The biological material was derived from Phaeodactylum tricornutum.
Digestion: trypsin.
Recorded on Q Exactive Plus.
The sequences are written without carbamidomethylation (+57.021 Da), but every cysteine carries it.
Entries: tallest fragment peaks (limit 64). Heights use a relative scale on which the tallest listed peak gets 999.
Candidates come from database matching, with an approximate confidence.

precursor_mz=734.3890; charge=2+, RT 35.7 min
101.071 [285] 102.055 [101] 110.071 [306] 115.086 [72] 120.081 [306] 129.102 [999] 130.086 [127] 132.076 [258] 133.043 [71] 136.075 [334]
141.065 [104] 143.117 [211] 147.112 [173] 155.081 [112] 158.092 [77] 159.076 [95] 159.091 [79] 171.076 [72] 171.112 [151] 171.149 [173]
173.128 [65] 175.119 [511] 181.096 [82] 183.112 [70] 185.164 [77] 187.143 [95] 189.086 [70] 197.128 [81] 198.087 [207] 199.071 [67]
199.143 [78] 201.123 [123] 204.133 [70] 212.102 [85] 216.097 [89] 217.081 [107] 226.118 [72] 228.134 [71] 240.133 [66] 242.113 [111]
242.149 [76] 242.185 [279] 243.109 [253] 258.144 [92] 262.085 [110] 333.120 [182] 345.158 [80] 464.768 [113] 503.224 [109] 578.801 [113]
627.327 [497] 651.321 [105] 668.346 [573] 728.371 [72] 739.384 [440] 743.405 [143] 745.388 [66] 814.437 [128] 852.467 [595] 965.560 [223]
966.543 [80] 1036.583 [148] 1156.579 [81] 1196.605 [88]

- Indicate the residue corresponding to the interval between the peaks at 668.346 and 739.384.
  The difference is 71.038, which corresponds to alanine (A), residue mass 71.037.

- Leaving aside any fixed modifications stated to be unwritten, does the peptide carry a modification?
  No, none to report.

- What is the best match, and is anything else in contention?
  AVTCAILAPNGPQR
Certainty: 99%

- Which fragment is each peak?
  101.071 = imm. Q, 133.043 = imm. C(cam), 143.117 = a2, 158.092 = y1-NH3, 171.112 = b2, 175.119 = y1, 333.120 = internal-TCA, 345.158 = internal-CAI, 503.224 = b5, 651.321 = y6-NH3, 668.346 = y6, 739.384 = y7, 852.467 = y8, 965.560 = y9, 1036.583 = y10, 1196.605 = y11

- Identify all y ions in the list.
  y1, y6, y7, y8, y9, y10 and y11.